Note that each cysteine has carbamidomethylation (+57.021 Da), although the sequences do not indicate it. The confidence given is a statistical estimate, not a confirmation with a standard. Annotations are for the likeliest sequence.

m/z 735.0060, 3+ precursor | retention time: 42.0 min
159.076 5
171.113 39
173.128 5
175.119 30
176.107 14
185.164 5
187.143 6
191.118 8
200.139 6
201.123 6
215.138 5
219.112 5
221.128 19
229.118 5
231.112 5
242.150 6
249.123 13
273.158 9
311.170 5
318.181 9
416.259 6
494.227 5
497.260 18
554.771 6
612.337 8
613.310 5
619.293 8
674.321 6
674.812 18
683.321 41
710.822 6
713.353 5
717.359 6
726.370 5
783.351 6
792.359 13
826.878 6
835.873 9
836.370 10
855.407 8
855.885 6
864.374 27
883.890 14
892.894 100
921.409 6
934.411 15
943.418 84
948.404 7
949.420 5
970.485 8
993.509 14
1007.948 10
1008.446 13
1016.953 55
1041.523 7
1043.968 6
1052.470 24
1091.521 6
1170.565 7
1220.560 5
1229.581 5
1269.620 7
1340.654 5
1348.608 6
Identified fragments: 159.076 = internal TG | 171.113 = b2 | 175.119 = y1 | 191.118 = internal AF-CO | 219.112 = internal AF | 221.128 = internal FT-CO | 231.112 = internal FT-H2O | 242.150 = internal QL | 249.123 = internal FT | 318.181 = b3 | 416.259 = y3 | 497.260 = y7^2+ | 554.771 = y8^2+ | 619.293 = y9^2+ | 674.321 = y10-H2O^2+ | 674.812 = y10-NH3^2+ | 683.321 = y10^2+ | 783.351 = y11-H2O^2+ | 792.359 = y11^2+ | 835.873 = y12^2+ | 836.370 = y12^2+ M+1 | 883.890 = y14-H2O^2+ | 892.894 = y14^2+ | 934.411 = y15-H2O^2+ | 943.418 = y15^2+ | 993.509 = y7 | 1007.948 = y16-H2O^2+ | 1008.446 = y16-NH3^2+ | 1016.953 = y16^2+ | 1052.470 = y17^2+ | 1220.560 = y9-NH3 | 1348.608 = y10-NH3
Suggested sequence: VAFTGGSW[+31.9898]QEDEEYRQLR (highly likely, 90%)
Error: -0.7 ppm | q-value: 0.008 | Species: Moorella thermoacetica | Precursor neutral mass: 2201.996 Da

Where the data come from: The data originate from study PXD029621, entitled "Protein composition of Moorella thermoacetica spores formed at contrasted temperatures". The biological source of the sample is Moorella thermoacetica ATCC 39073. The study asks how sporulation temperature affects the structure and protein composition of Moorella thermoacetica spores. Spores were produced at the optimal (55 °C) or low-limit (45 °C) temperature, and total spore protein extracts were compared by label-free shotgun proteomics on three biological replicates per temperature. The sample was digested using trypsin. Fragmentation: HCD; instrument: Exactive Plus.